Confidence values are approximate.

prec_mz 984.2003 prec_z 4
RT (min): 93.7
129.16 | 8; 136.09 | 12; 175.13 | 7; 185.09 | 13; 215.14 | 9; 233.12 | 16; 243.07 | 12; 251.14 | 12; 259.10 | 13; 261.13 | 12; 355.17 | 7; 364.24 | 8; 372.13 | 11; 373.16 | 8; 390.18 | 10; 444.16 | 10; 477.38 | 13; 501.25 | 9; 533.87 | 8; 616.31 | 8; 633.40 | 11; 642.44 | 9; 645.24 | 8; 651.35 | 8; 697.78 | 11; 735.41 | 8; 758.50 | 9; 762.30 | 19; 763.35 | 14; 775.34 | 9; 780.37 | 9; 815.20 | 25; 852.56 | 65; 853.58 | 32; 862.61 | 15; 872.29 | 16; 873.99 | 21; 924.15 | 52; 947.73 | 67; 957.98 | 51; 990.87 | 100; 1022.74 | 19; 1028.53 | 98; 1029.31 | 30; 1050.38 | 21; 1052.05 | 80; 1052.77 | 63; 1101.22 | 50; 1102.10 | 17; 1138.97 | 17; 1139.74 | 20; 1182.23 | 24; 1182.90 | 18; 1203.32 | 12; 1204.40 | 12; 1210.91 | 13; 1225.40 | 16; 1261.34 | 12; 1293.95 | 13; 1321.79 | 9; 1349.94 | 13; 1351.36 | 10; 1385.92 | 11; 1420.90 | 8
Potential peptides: {"EMEENFALEAANYQDTIGRLQDEIQNM[Oxidation]KEEMAR with an M+1 precursor": "70%", "EMEENFALEAANYEDTIGRLQDEIQNMKEEM[Oxidation]AR": "10%", "EMEENFALEAANYEDTIGRLQDEIQNM[Oxidation]KEEMAR": "10%"}
Annotated peaks, assuming the first: 136.09 = immonium Y, 175.13 = y1, 233.12 = a2, 243.07 = b2-H2O, 261.13 = b2, 372.13 = b3-H2O, 390.18 = b3, 501.25 = b4-H2O, 633.40 = b5 or y10++, 697.78 = y11++, 762.30 = b6-H2O, 780.37 = b6, 924.15 = y23+++, 947.73 = y24+++, 990.87 = y25+++, 1028.53 = y26+++, 1052.05 = y27+++, 1101.22 = y28+++, 1139.74 = b20-H2O++, 1182.23 = y30+++, 1210.91 = y20++, 1261.34 = b22-H2O++, 1349.94 = y22++, 1420.90 = y24++

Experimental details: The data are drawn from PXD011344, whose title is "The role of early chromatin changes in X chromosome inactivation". Source organism: Mus musculus. Sample conditions: strain: TX1072 female embryonic stem cell line or derived clone; material: embryonic stem cell nuclear extract; extract: anti-FLAG immunoprecipitation, on-bead digest. The sample was digested using trypsin. Instrument used: Orbitrap Fusion. Fragmentation used: HCD. Fragment m/z values are accurate only to about 0.5.